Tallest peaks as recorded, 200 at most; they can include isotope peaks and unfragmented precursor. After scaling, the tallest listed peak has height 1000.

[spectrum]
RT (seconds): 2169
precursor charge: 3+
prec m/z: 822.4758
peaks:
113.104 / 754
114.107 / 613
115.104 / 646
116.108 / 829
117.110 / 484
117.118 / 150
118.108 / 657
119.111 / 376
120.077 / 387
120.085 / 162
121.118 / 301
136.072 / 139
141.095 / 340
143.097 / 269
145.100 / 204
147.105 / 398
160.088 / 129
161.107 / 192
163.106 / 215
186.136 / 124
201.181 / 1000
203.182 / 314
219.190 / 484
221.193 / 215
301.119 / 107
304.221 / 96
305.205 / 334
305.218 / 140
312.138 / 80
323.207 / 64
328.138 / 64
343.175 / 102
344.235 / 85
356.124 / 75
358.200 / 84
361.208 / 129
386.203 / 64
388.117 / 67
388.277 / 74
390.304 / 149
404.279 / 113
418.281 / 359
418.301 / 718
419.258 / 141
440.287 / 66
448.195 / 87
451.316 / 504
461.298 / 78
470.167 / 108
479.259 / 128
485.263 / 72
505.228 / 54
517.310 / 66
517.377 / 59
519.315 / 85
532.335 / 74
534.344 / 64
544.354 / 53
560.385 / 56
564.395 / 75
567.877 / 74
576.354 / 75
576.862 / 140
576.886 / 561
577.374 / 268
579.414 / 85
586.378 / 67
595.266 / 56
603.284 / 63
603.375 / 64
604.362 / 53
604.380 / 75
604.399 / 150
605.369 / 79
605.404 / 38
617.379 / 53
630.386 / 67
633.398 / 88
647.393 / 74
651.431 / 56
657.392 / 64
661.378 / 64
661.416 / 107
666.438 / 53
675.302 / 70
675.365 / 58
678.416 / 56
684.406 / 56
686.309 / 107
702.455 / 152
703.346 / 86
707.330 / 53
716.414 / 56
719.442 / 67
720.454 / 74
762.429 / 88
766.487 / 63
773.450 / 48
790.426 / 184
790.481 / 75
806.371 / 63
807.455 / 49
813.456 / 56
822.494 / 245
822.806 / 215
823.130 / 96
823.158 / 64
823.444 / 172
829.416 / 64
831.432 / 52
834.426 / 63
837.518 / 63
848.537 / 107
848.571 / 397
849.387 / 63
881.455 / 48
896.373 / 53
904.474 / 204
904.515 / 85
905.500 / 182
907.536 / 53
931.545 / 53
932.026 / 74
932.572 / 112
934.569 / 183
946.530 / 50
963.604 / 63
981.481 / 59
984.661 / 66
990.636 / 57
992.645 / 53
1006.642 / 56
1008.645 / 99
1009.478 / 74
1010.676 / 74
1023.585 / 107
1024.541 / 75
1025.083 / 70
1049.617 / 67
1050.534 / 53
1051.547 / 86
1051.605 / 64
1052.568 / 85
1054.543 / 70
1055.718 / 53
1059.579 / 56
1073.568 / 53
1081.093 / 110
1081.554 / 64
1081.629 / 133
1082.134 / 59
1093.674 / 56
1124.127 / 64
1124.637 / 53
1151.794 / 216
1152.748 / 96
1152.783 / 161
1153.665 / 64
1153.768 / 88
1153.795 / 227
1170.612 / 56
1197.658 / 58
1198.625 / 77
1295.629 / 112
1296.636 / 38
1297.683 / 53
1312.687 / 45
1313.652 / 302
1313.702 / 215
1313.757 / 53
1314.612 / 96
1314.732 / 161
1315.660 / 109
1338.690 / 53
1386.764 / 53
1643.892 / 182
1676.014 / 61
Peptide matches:
1) [+304.2054]-LWGENFFDPATK[+304.2054]K[+304.2054], 99%
Modified residues: an iTRAQ 8-plex tag on the N-terminus, an iTRAQ 8-plex tag on K12 and an iTRAQ 8-plex tag on K13
Calculated monoisotopic mass: 2464.3883 Da
Explained intensity: 33%
Backbone bonds with an ion: 10 of 12
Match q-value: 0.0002
Order taken from the database: G3-E4, T11-K12
Peak assignments: tag reporter (113.104) | tag reporter (114.107) | tag reporter (115.104) | tag reporter (116.108) | tag reporter (117.110) | tag reporter (117.118) | tag reporter (118.108) | tag reporter (119.111) | tag reporter (121.118) | a1+ (390.304) | b1+ (418.301) | y1+ (451.316) | y5-H2O++ (567.877) | y5++ (576.886) | b2+ (604.380) | a3+ (633.398) | b4+ (790.426) | b5+ (904.474) | y3+ (984.661) | y12++ (1024.541) | b6+ (1051.547) | y4+ (1055.718) | y5+ (1152.748) | b7+ (1198.625) | b8-H2O+ (1295.629) | b8-H2O+ M+1 (1296.636) | b8+ (1313.652)

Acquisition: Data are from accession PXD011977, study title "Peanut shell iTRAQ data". Sample species: Arachis hypogaea. Sample details: run type: fraction series; material: shell; extract: high-pH reversed-phase peptide fraction; itraq channels: mixed treatment conditions. Proteolytic enzyme: trypsin. Mass spectrometer used: TripleTOF 5600.